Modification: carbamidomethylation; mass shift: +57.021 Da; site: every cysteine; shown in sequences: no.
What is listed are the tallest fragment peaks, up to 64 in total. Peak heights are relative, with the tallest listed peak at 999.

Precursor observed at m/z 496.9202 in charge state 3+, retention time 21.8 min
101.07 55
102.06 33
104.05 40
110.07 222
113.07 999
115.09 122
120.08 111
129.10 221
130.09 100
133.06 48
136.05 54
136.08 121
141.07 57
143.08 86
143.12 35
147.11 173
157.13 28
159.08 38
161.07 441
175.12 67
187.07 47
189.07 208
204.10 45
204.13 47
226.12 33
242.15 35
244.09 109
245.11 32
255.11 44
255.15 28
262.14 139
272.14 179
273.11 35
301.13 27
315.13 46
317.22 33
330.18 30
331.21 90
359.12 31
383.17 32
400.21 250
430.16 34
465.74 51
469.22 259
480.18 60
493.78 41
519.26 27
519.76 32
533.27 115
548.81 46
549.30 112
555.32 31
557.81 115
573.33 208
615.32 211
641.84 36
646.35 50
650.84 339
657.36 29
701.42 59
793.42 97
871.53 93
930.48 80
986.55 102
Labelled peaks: 147.11 = y1+; 262.14 = y2+; 573.33 = y5+; 701.42 = y6+; 871.53 = y8+; 986.55 = y9+; 493.78 = y9++; 557.81 = y10++; 615.32 = y11++; 650.84 = y12++; 189.07 = b2+; 129.10 = y1-H2O+; 130.09 = y1-NH3+; 245.11 = y2-NH3+; 555.32 = y5-H2O+; 548.81 = y10-H2O++; 549.30 = y10-NH3++; 641.84 = y12-H2O++; 161.07 = a2+; 315.13 = internal ADQ; 359.12 = internal DQD; 430.16 = internal ADQD; 101.07 = immonium Q; 104.05 = immonium M
Candidate: GMADQDGLKPTIDK
Match probability: 99%
Other contenders: none close
PTMs: none
Mass error: +6.6 ppm
Explained intensity: 43%
Source protein: Inter-alpha-trypsin inhibitor heavy chain H1 (ITIH1, P19827)
Protein's organism: Homo sapiens

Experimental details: Biological source: Homo sapiens. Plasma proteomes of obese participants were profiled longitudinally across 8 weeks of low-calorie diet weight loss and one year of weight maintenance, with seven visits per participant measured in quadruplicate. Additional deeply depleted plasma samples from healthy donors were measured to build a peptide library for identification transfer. Recorded for this sample: material: blood plasma. Digestion enzyme: trypsin. Precursors were fragmented using HCD.